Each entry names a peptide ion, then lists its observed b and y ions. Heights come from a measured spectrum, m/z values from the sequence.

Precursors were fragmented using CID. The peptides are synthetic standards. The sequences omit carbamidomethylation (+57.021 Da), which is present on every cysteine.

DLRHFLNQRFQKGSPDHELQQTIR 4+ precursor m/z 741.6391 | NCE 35
1) 223.787 Th / 1 = b5+++
2) 229.118 Th / 1 = b2
3) 259.158 Th / 1 = y4++
4) 261.482 Th / 1 = b6+++
5) 288.203 Th / 5 = y2
6) 299.496 Th / 2 = b7+++
7) 323.188 Th / 1 = y5++
8) 335.177 Th / 2 = b5++
9) 342.182 Th / 3 = b8+++
10) 342.189 Th / 3 = y8+++
11) 380.532 Th / 2 = y9+++
12) 385.219 Th / 7 = b3
13) 389.251 Th / 8 = y3
14) 391.719 Th / 2 = b6++
15) 394.216 Th / 4 = b9+++
16) 443.239 Th / 1 = b10+++
17) 444.251 Th / 1 = y7++
18) 448.741 Th / 3 = b7++
19) 503.599 Th / 2 = y13+++
20) 512.770 Th / 33 = b8++
21) 512.780 Th / 33 = y8++
22) 517.309 Th / 19 = y4
23) 522.278 Th / 4 = b4
24) 528.623 Th / 3 = b12+++
25) 546.285 Th / 1 = y14+++
26) 570.294 Th / 7 = y9++
27) 576.641 Th / 4 = b14+++
28) 590.820 Th / 6 = b9++
29) 595.308 Th / 3 = y15+++
30) 608.992 Th / 15 = b15+++
31) 618.820 Th / 12 = y10++
32) 645.368 Th / 77 = y5
33) 647.334 Th / 22 = b16+++
34) 647.341 Th / 22 = y16+++
35) 662.336 Th / 8 = y11++
36) 669.347 Th / 6 = b5
37) 690.847 Th / 11 = y12++
38) 693.021 Th / 49 = b17+++
39) 728.384 Th / 21 = b11++
40) 736.035 Th / 1 = b18+++
41) 754.894 Th / 7 = y13++
42) 758.452 Th / 100 = y6
43) 765.737 Th / 4 = y19+++
44) 773.730 Th / 24 = b19+++
45) 782.431 Th / 7 = b6
46) 792.431 Th / 16 = b12++
47) 814.759 Th / 10 = y20+++
48) 816.416 Th / 31 = b20+++
49) 818.924 Th / 5 = y14++
50) 860.446 Th / 21 = y21+++
51) 864.458 Th / 15 = b14++
52) 887.495 Th / 88 = y7
53) 892.784 Th / 17 = b22+++
54) 896.474 Th / 8 = b7
55) 912.984 Th / 23 = b15++
56) 930.479 Th / 15 = b23+++
57) 950.174 Th / 2 = y23+++
58) 970.498 Th / 89 = b16++
59) 970.508 Th / 89 = y16++
60) 1024.532 Th / 38 = b8
61) 1024.553 Th / 38 = y8
62) 1034.538 Th / 4 = y17++
63) 1039.027 Th / 12 = b17++
64) 1091.559 Th / 2 = y18++
65) 1103.549 Th / 2 = b18++
66) 1139.580 Th / 5 = y9
67) 1160.091 Th / 2 = b19++
68) 1180.633 Th / 1 = b9
69) 1221.635 Th / 1 = y20++
70) 1224.120 Th / 1 = b20++
71) 1236.633 Th / 1 = y10
72) 1323.665 Th / 1 = y11
73) 1327.702 Th / 2 = b10
74) 1368.215 Th / 1 = y22++
75) 1380.687 Th / 1 = y12
76) 1455.760 Th / 1 = b11
77) 1508.782 Th / 1 = y13

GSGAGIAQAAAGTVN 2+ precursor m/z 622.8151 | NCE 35
1) 202.082 Th / 1 = b3
2) 232.129 Th / 10 = y2
3) 273.119 Th / 3 = b4
4) 330.141 Th / 2 = b5
5) 333.177 Th / 3 = y3
6) 390.198 Th / 36 = y4
7) 443.225 Th / 41 = b6
8) 461.235 Th / 51 = y5
9) 514.262 Th / 15 = b7
10) 532.273 Th / 40 = y6
11) 603.310 Th / 37 = y7
12) 642.321 Th / 25 = b8
13) 713.358 Th / 28 = b9
14) 731.368 Th / 33 = y8
15) 784.395 Th / 51 = b10
16) 802.405 Th / 100 = y9
17) 855.432 Th / 54 = b11
18) 912.453 Th / 10 = b12
19) 915.489 Th / 2 = y10
20) 972.511 Th / 10 = y11
21) 1013.501 Th / 22 = b13
22) 1043.548 Th / 2 = y12
23) 1100.569 Th / 1 = y13
24) 1112.569 Th / 72 = b14

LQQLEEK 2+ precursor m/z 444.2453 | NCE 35
1) 147.113 Th / 7 = y1
2) 242.150 Th / 34 = b2
3) 276.155 Th / 15 = y2
4) 323.674 Th / 1 = y5++
5) 370.208 Th / 7 = b3
6) 387.703 Th / 14 = y6++
7) 405.198 Th / 5 = y3
8) 483.293 Th / 5 = b4
9) 518.282 Th / 12 = y4
10) 612.335 Th / 8 = b5
11) 646.341 Th / 100 = y5
12) 741.378 Th / 5 = b6
13) 774.399 Th / 6 = y6

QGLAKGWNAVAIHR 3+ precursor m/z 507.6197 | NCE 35
1) 175.119 Th / 3 = y1
2) 186.087 Th / 1 = b2
3) 213.135 Th / 3 = y3++
4) 248.653 Th / 4 = y4++
5) 249.655 Th / 1 = b5++
6) 278.166 Th / 1 = b6++
7) 298.187 Th / 5 = y5++
8) 299.171 Th / 5 = b3
9) 312.178 Th / 6 = y2
10) 333.706 Th / 1 = y6++
11) 370.208 Th / 2 = b4
12) 371.206 Th / 1 = b7++
13) 390.727 Th / 2 = y7++
14) 425.262 Th / 13 = y3
15) 428.227 Th / 2 = b8++
16) 463.746 Th / 6 = b9++
17) 496.299 Th / 100 = y4
18) 498.303 Th / 23 = b5
19) 512.278 Th / 1 = y9++
20) 548.799 Th / 3 = b11++
21) 555.325 Th / 1 = b6
22) 576.325 Th / 3 = y10++
23) 595.367 Th / 12 = y5
24) 605.341 Th / 3 = b12++
25) 611.844 Th / 7 = y11++
26) 666.405 Th / 6 = y6
27) 668.386 Th / 6 = y12++
28) 673.870 Th / 5 = b13++
29) 696.897 Th / 5 = y13++
30) 741.404 Th / 1 = b7
31) 780.448 Th / 1 = y7
32) 855.447 Th / 1 = b8
33) 926.484 Th / 1 = b9
34) 1023.548 Th / 1 = y9
35) 1025.553 Th / 1 = b10
36) 1096.590 Th / 1 = b11
37) 1209.674 Th / 1 = b12

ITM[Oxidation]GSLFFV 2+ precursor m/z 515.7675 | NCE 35
1) 215.139 Th / 3 = b2
2) 265.155 Th / 52 = y2
3) 362.174 Th / 8 = b3
4) 412.223 Th / 47 = y3
5) 419.196 Th / 6 = b4
6) 506.228 Th / 81 = b5
7) 525.307 Th / 22 = y4
8) 612.339 Th / 3 = y5
9) 619.312 Th / 44 = b6
10) 669.361 Th / 6 = y6
11) 766.380 Th / 85 = b7
12) 913.449 Th / 100 = b8

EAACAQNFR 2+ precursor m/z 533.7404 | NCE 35
1) 175.119 Th / 11 = y1
2) 201.087 Th / 4 = b2
3) 272.124 Th / 5 = b3
4) 282.648 Th / 1 = y4++
5) 318.167 Th / 1 = y5++
6) 322.187 Th / 39 = y2
7) 398.182 Th / 61 = y6++
8) 432.155 Th / 6 = b4
9) 433.701 Th / 69 = y7++
10) 436.230 Th / 69 = y3
11) 469.219 Th / 3 = y8++
12) 503.192 Th / 7 = b5
13) 564.289 Th / 71 = y4
14) 631.250 Th / 7 = b6
15) 635.326 Th / 100 = y5
16) 745.293 Th / 5 = b7
17) 795.357 Th / 28 = y6
18) 866.394 Th / 20 = y7
19) 892.362 Th / 3 = b8
20) 937.431 Th / 1 = y8

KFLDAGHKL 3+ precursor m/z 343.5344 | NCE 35
1) 132.102 Th / 1 = y1
2) 195.131 Th / 1 = b3++
3) 199.132 Th / 3 = y3++
4) 227.642 Th / 4 = y4++
5) 252.644 Th / 1 = b4++
6) 260.197 Th / 2 = y2
7) 263.161 Th / 100 = y5++
8) 276.171 Th / 1 = b2
9) 288.163 Th / 1 = b5++
10) 316.674 Th / 1 = b6++
11) 320.674 Th / 1 = y6++
12) 377.216 Th / 4 = y7++
13) 385.203 Th / 2 = b7++
14) 389.255 Th / 1 = b3
15) 397.256 Th / 4 = y3
16) 450.751 Th / 27 = y8++
17) 454.277 Th / 4 = y4
18) 504.282 Th / 22 = b4
19) 525.314 Th / 2 = y5
20) 575.319 Th / 1 = b5
21) 632.340 Th / 1 = b6
22) 640.341 Th / 3 = y6
23) 753.425 Th / 1 = y7
24) 769.399 Th / 1 = b7

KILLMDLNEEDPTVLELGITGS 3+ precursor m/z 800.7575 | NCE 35
1) 234.681 Th / 1 = b4++
2) 242.186 Th / 4 = b2
3) 264.119 Th / 11 = y3
4) 300.201 Th / 7 = b5++
5) 355.270 Th / 7 = b3
6) 377.203 Th / 4 = y4
7) 414.257 Th / 4 = b7++
8) 434.225 Th / 11 = y5
9) 468.354 Th / 12 = b4
10) 471.278 Th / 10 = b8++
11) 535.799 Th / 16 = b9++
12) 547.309 Th / 21 = y6
13) 599.395 Th / 33 = b5
14) 600.321 Th / 37 = b10++
15) 657.834 Th / 86 = b11++
16) 676.351 Th / 33 = y7
17) 706.361 Th / 37 = b12++
18) 714.422 Th / 33 = b6
19) 756.884 Th / 80 = b13++
20) 789.435 Th / 56 = y8
21) 806.419 Th / 31 = b14++
22) 827.506 Th / 20 = b7
23) 862.961 Th / 66 = b15++
24) 888.504 Th / 21 = y9
25) 927.482 Th / 62 = b16++
26) 941.549 Th / 20 = b8
27) 984.024 Th / 60 = b17++
28) 989.551 Th / 21 = y10
29) 1012.535 Th / 47 = b18++
30) 1069.077 Th / 100 = b19++
31) 1070.591 Th / 28 = b9
32) 1086.604 Th / 32 = y11
33) 1119.600 Th / 84 = b20++
34) 1148.111 Th / 21 = b21++
35) 1199.634 Th / 12 = b10
36) 1201.631 Th / 10 = y12
37) 1314.661 Th / 22 = b11
38) 1330.674 Th / 7 = y13
39) 1411.714 Th / 1 = b12
40) 1459.716 Th / 1 = y14
41) 1512.761 Th / 1 = b13
42) 1611.830 Th / 1 = b14

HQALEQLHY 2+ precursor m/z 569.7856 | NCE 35
1) 182.081 Th / 3 = y1
2) 225.627 Th / 1 = b4++
3) 266.125 Th / 23 = b2
4) 280.645 Th / 1 = y4++
5) 290.148 Th / 1 = b5++
6) 319.140 Th / 32 = y2
7) 337.162 Th / 4 = b3
8) 345.166 Th / 1 = y5++
9) 354.177 Th / 1 = b6++
10) 401.708 Th / 3 = y6++
11) 410.719 Th / 2 = b7++
12) 432.224 Th / 6 = y3
13) 437.227 Th / 1 = y7++
14) 450.246 Th / 7 = b4
15) 479.249 Th / 100 = b8++
16) 501.256 Th / 7 = y8++
17) 560.283 Th / 30 = y4
18) 579.289 Th / 6 = b5
19) 689.325 Th / 11 = y5
20) 707.347 Th / 12 = b6
21) 802.409 Th / 17 = y6
22) 820.431 Th / 58 = b7
23) 873.446 Th / 62 = y7
24) 957.490 Th / 6 = b8
25) 1001.505 Th / 13 = y8

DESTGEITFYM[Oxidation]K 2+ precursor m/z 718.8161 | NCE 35
1) 245.077 Th / 16 = b2
2) 294.148 Th / 10 = y2
3) 332.109 Th / 9 = b3
4) 433.157 Th / 5 = b4
5) 457.212 Th / 41 = y3
6) 490.178 Th / 4 = b5
7) 553.265 Th / 8 = y9++
8) 596.781 Th / 55 = y10++
9) 604.280 Th / 60 = y4
10) 619.221 Th / 27 = b6
11) 661.303 Th / 6 = y11++
12) 705.328 Th / 100 = y5
13) 732.305 Th / 18 = b7
14) 818.412 Th / 50 = y6
15) 833.352 Th / 28 = b8
16) 947.454 Th / 19 = y7
17) 980.421 Th / 20 = b9
18) 1004.476 Th / 47 = y8
19) 1105.523 Th / 25 = y9
20) 1143.484 Th / 12 = b10
21) 1192.555 Th / 24 = y10
22) 1290.519 Th / 10 = b11

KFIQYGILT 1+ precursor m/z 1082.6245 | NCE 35
1) 346.234 Th / 1 = y3
2) 389.255 Th / 4 = b3
3) 403.255 Th / 1 = y4
4) 517.313 Th / 4 = b4
5) 566.318 Th / 1 = y5
6) 680.377 Th / 10 = b5
7) 694.377 Th / 5 = y6
8) 737.398 Th / 7 = b6
9) 807.461 Th / 2 = y7
10) 850.482 Th / 64 = b7
11) 954.529 Th / 1 = y8
12) 963.566 Th / 100 = b8

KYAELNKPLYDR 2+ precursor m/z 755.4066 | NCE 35
1) 290.146 Th / 3 = y2
2) 292.166 Th / 3 = b2
3) 360.190 Th / 1 = b6++
4) 363.203 Th / 3 = b3
5) 396.224 Th / 1 = y6++
6) 424.237 Th / 1 = b7++
7) 453.209 Th / 6 = y3
8) 453.246 Th / 6 = y7++
9) 472.764 Th / 1 = b8++
10) 492.245 Th / 5 = b4
11) 509.788 Th / 5 = y8++
12) 529.306 Th / 1 = b9++
13) 566.293 Th / 3 = y4
14) 574.309 Th / 5 = y9++
15) 605.329 Th / 13 = b5
16) 609.828 Th / 40 = y10++
17) 663.346 Th / 100 = y5
18) 691.359 Th / 98 = y11++
19) 719.372 Th / 10 = b6
20) 791.441 Th / 30 = y6
21) 847.467 Th / 33 = b7
22) 905.484 Th / 56 = y7
23) 944.520 Th / 1 = b8
24) 1018.568 Th / 40 = y8
25) 1057.604 Th / 4 = b9
26) 1147.611 Th / 19 = y9
27) 1218.648 Th / 28 = y10
28) 1220.667 Th / 4 = b10
29) 1335.694 Th / 30 = b11
30) 1381.711 Th / 9 = y11

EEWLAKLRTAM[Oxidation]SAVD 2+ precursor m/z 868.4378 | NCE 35
1) 259.092 Th / 1 = b2
2) 391.182 Th / 2 = y4
3) 445.172 Th / 20 = b3
4) 490.247 Th / 2 = y9++
5) 538.218 Th / 3 = y5
6) 554.295 Th / 3 = y10++
7) 558.256 Th / 15 = b4
8) 564.314 Th / 2 = b9++
9) 609.255 Th / 6 = y6
10) 629.293 Th / 20 = b5
11) 646.356 Th / 6 = y12++
12) 673.350 Th / 25 = b11++
13) 710.303 Th / 6 = y7
14) 716.866 Th / 7 = b12++
15) 739.395 Th / 39 = y13++
16) 752.385 Th / 48 = b13++
17) 757.388 Th / 15 = b6
18) 801.919 Th / 100 = b14++
19) 870.472 Th / 2 = b7
20) 979.488 Th / 29 = y9
21) 1026.573 Th / 17 = b8
22) 1107.583 Th / 23 = y10
23) 1127.621 Th / 7 = b9
24) 1178.620 Th / 21 = y11
25) 1198.658 Th / 8 = b10
26) 1291.704 Th / 7 = y12
27) 1345.693 Th / 8 = b11
28) 1432.725 Th / 1 = b12
29) 1477.783 Th / 1 = y13
30) 1503.762 Th / 2 = b13

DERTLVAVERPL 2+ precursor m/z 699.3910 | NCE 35
1) 229.155 Th / 1 = y2
2) 245.077 Th / 1 = b2
3) 385.256 Th / 2 = y3
4) 392.240 Th / 1 = y7++
5) 393.211 Th / 1 = b7++
6) 401.178 Th / 1 = b3
7) 499.306 Th / 1 = y9++
8) 502.226 Th / 1 = b4
9) 507.267 Th / 1 = b9++
10) 514.298 Th / 2 = y4
11) 577.356 Th / 15 = y10++
12) 585.317 Th / 10 = b10++
13) 613.367 Th / 2 = y5
14) 615.310 Th / 1 = b5
15) 633.844 Th / 5 = b11++
16) 641.878 Th / 100 = y11++
17) 684.404 Th / 4 = y6
18) 714.378 Th / 1 = b6
19) 783.472 Th / 3 = y7
20) 785.415 Th / 1 = b7
21) 884.484 Th / 2 = b8
22) 896.556 Th / 2 = y8
23) 997.604 Th / 4 = y9
24) 1013.526 Th / 3 = b9
25) 1153.705 Th / 1 = y10
26) 1169.627 Th / 1 = b10
27) 1266.680 Th / 1 = b11